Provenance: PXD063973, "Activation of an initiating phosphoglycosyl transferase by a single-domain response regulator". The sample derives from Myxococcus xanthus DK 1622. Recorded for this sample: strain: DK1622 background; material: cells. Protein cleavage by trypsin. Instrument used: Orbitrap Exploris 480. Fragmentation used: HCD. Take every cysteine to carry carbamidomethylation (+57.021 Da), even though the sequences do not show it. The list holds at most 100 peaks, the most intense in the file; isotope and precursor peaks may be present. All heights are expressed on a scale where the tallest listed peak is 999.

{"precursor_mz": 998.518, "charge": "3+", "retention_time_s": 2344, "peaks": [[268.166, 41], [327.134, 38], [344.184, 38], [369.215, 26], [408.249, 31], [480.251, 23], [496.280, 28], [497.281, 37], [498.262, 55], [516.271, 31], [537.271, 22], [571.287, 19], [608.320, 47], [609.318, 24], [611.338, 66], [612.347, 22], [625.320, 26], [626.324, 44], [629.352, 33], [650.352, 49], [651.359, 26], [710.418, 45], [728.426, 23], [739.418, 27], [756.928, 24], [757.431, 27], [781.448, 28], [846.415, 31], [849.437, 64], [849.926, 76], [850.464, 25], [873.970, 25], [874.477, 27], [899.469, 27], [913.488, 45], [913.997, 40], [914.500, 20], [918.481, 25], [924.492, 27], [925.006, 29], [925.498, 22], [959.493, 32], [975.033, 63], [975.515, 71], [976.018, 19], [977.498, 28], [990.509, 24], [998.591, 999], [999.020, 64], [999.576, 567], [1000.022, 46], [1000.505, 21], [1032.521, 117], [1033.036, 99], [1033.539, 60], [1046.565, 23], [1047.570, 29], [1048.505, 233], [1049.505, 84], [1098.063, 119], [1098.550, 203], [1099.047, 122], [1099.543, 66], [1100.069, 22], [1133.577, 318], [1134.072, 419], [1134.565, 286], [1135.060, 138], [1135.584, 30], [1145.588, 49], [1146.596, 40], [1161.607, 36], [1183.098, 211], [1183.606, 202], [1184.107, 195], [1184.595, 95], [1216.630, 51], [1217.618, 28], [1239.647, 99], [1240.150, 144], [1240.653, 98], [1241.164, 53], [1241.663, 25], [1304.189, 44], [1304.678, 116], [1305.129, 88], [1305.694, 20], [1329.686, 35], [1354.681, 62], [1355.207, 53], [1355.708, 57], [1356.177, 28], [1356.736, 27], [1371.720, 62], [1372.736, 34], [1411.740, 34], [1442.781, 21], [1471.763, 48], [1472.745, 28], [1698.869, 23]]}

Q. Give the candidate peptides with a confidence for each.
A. ATLTELVAMDTTSFRPNVPLIDYAQAR 0.99

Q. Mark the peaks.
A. 268.166 is b3-H2O, 344.184 is internal-LTE, 369.215 is b4-H2O, 498.262 is b5-H2O, 516.271 is b5, 608.320 is y5, 609.318 is y5 isotope, 611.338 is b6-H2O, 612.347 is b6-H2O isotope, 629.352 is b6, 710.418 is b7-H2O, 728.426 is b7, 756.928 is y13++, 757.431 is y13++ isotope, 781.448 is b8-H2O, 873.970 is y15++, 874.477 is y15++ isotope, 924.492 is y16++, 975.033 is y17++, 1032.521 is y18++, 1046.565 is y9, 1047.570 is y9 isotope, 1098.063 is y19++, 1133.577 is y20++, 1134.072 is y20++ isotope, 1134.565 is y20++ 2nd isotope, 1135.060 is y20++ 3rd isotope, 1183.098 is y21++, 1183.606 is y21++ isotope, 1184.107 is y21++ 2nd isotope, 1239.647 is y22++, 1240.150 is y22++ isotope, 1240.653 is y22++ 2nd isotope, 1241.164 is y22++ 3rd isotope, 1304.189 is y23++, 1354.681 is y24++, 1356.736 is y12